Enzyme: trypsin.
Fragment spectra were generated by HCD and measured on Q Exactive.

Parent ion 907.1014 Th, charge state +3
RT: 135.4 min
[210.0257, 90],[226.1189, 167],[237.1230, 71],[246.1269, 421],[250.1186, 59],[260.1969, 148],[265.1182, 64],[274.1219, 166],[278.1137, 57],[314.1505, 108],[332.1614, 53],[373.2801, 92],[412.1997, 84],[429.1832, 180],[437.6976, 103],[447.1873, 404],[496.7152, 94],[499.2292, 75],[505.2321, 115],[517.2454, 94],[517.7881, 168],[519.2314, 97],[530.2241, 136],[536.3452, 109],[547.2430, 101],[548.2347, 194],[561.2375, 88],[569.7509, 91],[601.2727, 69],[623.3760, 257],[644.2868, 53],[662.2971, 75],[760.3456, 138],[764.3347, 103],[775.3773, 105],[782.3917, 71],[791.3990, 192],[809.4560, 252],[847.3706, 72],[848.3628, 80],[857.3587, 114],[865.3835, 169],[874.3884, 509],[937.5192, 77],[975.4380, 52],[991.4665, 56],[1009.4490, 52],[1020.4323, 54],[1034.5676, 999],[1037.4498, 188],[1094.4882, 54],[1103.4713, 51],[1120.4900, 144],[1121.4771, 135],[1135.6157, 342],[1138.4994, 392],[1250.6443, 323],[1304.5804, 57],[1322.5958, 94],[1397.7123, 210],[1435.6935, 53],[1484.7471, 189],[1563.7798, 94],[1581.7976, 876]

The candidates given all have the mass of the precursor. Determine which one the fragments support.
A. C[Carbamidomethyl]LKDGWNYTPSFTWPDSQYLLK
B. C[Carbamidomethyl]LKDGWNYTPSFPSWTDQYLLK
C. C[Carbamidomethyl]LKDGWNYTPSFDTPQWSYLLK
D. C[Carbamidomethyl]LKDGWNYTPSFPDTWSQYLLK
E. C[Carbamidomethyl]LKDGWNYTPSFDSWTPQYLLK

C
Number of matched b and y ions: 18 for A, 18 for B, 24 for C, 19 for D and 19 for E.

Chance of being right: 99%
Fragment matches:
226.1189: PQ internal
237.1230: YT-CO internal
246.1269: a2+
250.1186: b4-H2O++
260.1969: y2+
265.1182: YT internal
274.1219: b2+
278.1137: NY internal
314.1505: PSF-H2O internal
332.1614: PSF internal
373.2801: y3+
412.1997: PQW internal
429.1832: b7-NH3++
437.6976: b7++
447.1873: PSFD internal
499.2292: b4-H2O+
517.2454: b4+
517.7881: y8++
519.2314: b8++
536.3452: y4+
548.2347: PSFDT internal
561.2375: b9-NH3++
569.7509: b9++
623.3760: y5+
662.2971: PQWSY internal
760.3456: b6+
775.3773: PQWSYL internal
782.3917: y13-H2O++
791.3990: y13++
809.4560: y6+
857.3587: b7-NH3+
874.3884: b7+
937.5192: y7+
1020.4323: b8-NH3+
1034.5676: y8+
1037.4498: b8+
1120.4900: b9-H2O+
1121.4771: b9-NH3+
1135.6157: y9+
1138.4994: b9+
1250.6443: y10+
1304.5804: b11-H2O+
1322.5958: b11+
1397.7123: y11+
1484.7471: y12+
1563.7798: y13-H2O+
1581.7976: y13+